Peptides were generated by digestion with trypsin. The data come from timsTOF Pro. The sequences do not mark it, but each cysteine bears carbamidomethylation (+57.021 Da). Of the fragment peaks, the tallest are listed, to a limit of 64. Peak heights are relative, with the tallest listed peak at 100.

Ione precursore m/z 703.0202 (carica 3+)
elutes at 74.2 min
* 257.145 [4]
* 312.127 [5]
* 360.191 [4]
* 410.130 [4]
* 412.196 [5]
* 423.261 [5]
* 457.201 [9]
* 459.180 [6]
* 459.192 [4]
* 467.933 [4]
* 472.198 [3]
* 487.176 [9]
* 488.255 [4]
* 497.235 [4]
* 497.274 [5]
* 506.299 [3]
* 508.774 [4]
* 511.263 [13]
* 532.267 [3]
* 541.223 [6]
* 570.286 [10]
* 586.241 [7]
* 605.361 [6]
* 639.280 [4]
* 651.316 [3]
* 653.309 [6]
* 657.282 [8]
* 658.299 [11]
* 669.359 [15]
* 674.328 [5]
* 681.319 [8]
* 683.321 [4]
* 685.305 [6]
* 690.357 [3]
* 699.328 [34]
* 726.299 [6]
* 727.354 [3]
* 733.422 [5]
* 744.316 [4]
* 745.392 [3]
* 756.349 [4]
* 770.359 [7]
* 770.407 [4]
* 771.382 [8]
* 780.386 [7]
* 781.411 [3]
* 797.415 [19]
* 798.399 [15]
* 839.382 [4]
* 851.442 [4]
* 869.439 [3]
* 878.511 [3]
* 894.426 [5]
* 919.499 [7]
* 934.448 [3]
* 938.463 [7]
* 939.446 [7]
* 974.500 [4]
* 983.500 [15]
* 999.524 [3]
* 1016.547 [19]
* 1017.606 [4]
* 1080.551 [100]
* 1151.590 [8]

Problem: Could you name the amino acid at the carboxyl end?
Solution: Lysine [K].

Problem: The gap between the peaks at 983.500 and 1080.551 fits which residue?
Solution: The gap comes to 97.051. The residue that fits is proline (P), residue mass 97.053.

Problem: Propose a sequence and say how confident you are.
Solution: IVGGDGAEVASAPWQVM[Oxidation]LYK
ID confidence: 0.99

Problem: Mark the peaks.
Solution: 423.261 y3; 669.359 y5; 797.415 y6; 983.500 y7; 1080.551 y8; 1151.590 y9; 570.286 b7; 699.328 b8; 798.399 b9; 869.439 b10; 506.299 y4-CH4SO; 605.361 y5-CH4SO; 733.422 y6-CH4SO; 919.499 y7-CH4SO; 1016.547 y8-CH4SO; 532.267 y8-NH3++; 939.446 y18-NH3++; 681.319 b8-H2O; 780.386 b9-H2O; 938.463 b11-H2O; 770.407 a9; 360.191 int VM[Oxidation]L; 412.196 int PWQ; 488.255 int QVM[Oxidation]L; 511.263 int PWQV; 658.299 int PWQVM[Oxidation]; 771.382 int PWQVM[Oxidation]L

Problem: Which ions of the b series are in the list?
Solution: b7, b8, b9 and b10.

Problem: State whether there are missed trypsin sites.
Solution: Missed cleavages: none.

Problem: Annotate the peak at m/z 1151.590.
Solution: m/z 1151.590 is identified as y9, representing the last 9 residues (APWQVMLYK), charge 1+.

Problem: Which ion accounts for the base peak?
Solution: You are looking at y8 at m/z 1080.551, which corresponds to the last 8 residues (PWQVMLYK), charge 1+.